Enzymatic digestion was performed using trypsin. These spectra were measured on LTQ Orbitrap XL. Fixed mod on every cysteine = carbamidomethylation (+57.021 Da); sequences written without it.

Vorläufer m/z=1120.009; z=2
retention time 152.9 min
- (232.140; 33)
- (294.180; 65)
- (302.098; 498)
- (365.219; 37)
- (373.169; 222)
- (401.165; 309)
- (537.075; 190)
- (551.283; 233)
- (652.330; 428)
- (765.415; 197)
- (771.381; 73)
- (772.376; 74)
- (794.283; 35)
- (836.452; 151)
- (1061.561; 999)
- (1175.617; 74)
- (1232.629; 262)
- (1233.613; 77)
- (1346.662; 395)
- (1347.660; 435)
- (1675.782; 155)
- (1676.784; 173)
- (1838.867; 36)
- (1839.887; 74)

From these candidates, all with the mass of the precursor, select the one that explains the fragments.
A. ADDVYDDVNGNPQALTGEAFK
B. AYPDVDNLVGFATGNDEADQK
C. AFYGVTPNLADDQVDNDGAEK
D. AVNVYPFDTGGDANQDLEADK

(A)
Matched ions (b and y): 15 for A, 0 for B, 0 for C and 0 for D.

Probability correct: 99%
Ion assignments:
* 294.18 = y(2)
* 302.10 = b(3)
* 365.22 = y(3)
* 373.17 = a(4)
* 401.17 = b(4)
* 551.28 = y(5)
* 652.33 = y(6)
* 765.42 = y(7)
* 772.38 = y(15)-NH3(2+)
* 794.28 = b(7)
* 836.45 = y(8)
* 1061.56 = y(10)
* 1175.62 = y(11)
* 1232.63 = y(12)
* 1346.66 = y(13)
* 1347.66 = y(13) isotope
* 1675.78 = y(16)
* 1676.78 = y(16) isotope
* 1838.87 = y(17)